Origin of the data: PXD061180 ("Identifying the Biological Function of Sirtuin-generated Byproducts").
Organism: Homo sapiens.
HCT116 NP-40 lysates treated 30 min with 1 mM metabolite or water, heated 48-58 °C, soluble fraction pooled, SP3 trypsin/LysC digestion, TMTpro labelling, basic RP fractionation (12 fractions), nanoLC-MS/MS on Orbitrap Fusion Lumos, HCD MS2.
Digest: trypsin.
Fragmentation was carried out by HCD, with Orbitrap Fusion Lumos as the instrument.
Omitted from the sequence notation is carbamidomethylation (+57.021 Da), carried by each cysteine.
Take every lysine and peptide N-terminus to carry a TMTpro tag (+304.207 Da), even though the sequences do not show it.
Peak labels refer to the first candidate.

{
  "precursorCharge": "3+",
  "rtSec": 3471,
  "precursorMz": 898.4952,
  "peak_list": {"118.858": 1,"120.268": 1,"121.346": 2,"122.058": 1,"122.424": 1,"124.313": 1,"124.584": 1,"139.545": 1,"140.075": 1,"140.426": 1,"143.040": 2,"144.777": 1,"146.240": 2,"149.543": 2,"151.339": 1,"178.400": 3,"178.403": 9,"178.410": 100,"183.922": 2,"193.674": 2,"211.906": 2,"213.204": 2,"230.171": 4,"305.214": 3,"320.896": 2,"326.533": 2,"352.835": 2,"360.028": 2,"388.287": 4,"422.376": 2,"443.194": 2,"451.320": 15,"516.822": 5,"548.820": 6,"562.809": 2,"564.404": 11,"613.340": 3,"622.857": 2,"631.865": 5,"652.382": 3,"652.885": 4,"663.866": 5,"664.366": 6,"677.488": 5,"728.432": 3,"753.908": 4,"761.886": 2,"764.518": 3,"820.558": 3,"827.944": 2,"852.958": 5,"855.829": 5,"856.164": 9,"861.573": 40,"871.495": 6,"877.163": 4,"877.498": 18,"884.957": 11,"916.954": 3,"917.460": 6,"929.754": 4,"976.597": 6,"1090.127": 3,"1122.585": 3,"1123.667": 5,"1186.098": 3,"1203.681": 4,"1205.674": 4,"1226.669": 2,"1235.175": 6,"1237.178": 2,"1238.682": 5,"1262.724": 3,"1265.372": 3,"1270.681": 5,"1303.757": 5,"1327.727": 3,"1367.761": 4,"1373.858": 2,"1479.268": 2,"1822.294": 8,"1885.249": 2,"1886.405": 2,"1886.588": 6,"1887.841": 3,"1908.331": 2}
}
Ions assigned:
y1 451.320
y2 564.404
y3 677.488
y4 764.518
y5 861.573
y6 976.597
y7 1123.667
y9 1367.761
b4++ 548.820
b5++ 613.340
b6++ 663.866
b10++ 916.954
y9-CH4SO 1303.757
b2-CH4SO 820.558
b6-CH4SO 1262.724
precursor-CH4SO+++ 877.163
cleaved tag 305.214
b6++ isotope 664.366
Candidates, best first:
1) M[+15.9949]KPDETPM[+15.9949]FDPSLLK (prob. 99%)
Modifications: oxidation on M1 and oxidation on M8 | Molecular formula: C102[13C]21H200N20[15N]6O35S2 | Monoisotopic mass: 2692.4637 Da | Explained intensity: 28% | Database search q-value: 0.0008 | From protein: Glucosamine 6-phosphate N-acetyltransferase (GNPNAT1, Q96EK6) | Protein positions: 1-15 | Protein's organism: Homo sapiens | Neutral mass: 2692.464 Da